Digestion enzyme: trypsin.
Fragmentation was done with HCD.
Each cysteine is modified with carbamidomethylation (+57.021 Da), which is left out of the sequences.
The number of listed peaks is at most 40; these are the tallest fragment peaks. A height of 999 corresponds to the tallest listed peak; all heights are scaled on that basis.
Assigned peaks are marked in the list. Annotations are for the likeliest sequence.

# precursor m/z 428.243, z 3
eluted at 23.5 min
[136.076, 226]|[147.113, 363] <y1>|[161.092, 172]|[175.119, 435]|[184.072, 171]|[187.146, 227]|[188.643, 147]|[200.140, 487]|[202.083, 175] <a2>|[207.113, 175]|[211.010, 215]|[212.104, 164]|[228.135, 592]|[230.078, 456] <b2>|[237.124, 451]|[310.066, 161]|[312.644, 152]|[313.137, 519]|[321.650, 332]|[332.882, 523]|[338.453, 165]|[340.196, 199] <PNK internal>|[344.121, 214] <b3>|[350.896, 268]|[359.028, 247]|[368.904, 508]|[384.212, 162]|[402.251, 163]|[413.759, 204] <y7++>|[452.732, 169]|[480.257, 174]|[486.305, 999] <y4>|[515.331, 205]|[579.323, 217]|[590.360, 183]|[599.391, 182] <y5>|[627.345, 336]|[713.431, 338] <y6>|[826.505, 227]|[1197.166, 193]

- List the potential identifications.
  * NDNIINIPNKK: very strong